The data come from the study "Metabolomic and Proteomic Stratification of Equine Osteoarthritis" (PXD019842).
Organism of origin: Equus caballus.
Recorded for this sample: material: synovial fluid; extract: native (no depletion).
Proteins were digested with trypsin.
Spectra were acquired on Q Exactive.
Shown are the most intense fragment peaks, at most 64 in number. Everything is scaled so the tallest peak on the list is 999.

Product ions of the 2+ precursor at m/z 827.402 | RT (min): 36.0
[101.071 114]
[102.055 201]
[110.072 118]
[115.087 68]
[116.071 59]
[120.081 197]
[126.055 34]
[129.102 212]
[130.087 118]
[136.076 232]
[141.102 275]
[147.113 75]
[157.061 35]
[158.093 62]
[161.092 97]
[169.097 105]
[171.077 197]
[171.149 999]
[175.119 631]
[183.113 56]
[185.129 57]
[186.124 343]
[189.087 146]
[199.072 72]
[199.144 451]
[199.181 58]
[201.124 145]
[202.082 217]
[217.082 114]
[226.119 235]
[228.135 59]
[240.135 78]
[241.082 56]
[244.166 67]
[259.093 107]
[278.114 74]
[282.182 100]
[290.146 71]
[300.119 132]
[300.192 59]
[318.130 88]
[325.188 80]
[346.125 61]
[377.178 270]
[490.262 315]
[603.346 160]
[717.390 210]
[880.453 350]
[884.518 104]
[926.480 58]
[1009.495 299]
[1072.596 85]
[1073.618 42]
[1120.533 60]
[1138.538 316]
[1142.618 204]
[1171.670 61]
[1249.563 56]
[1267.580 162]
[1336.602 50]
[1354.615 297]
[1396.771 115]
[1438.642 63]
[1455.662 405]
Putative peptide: VVTSEEEYNLLSDR
Estimated confidence: 0.99
Other contenders: none in contention
Modified residues: none
Elemental formula: C70H112N18O28
Calculated monoisotopic mass: 1652.7893 Da
Intensity explained: 69%
Bond coverage: 12 of 13
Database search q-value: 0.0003
Protein: Niban apoptosis regulator 1 (NIBAN1, A0A9L0THA7)
Residues: 125-138
Residues the ladder does not order: none
Matched peaks:
[101.071 114] [?]
[102.055 201] [E immonium]
[110.072 118] [?]
[115.087 68] [?]
[116.071 59] [?]
[120.081 197] [?]
[126.055 34] [?]
[129.102 212] [?]
[130.087 118] [?]
[136.076 232] [Y immonium]
[141.102 275] [?]
[147.113 75] [?]
[157.061 35] [?]
[158.093 62] [y1-17]
[161.092 97] [int(TS-28)]
[169.097 105] [?]
[171.077 197] [int(TS-18)]
[171.149 999] [a2]
[175.119 631] [y1]
[183.113 56] [int(VT-18)]
[185.129 57] [?]
[186.124 343] [?]
[189.087 146] [int(TS)]
[199.072 72] [int(SE-18)]
[199.144 451] [b2]
[199.181 58] [?]
[201.124 145] [int(VT)]
[202.082 217] [?]
[217.082 114] [int(SE)]
[226.119 235] [?]
[228.135 59] [int(NL)]
[240.135 78] [?]
[241.082 56] [int(EE-18)]
[244.166 67] [?]
[259.093 107] [int(EE)]
[278.114 74] [int(YN)]
[282.182 100] [b3-18]
[290.146 71] [y2]
[300.119 132] [int(TSE-18)]
[300.192 59] [b3]
[318.130 88] [int(TSE)]
[325.188 80] [?]
[346.125 61] [int(SEE)]
[377.178 270] [y3]
[490.262 315] [y4]
[603.346 160] [y5]
[717.390 210] [y6]
[880.453 350] [y7]
[884.518 104] [?]
[926.480 58] [?]
[1009.495 299] [y8]
[1072.596 85] [?]
[1073.618 42] [?]
[1120.533 60] [y9-18]
[1138.538 316] [y9]
[1142.618 204] [?]
[1171.670 61] [?]
[1249.563 56] [y10-18]
[1267.580 162] [y10]
[1336.602 50] [y11-18]
[1354.615 297] [y11]
[1396.771 115] [?]
[1438.642 63] [y12-17]
[1455.662 405] [y12]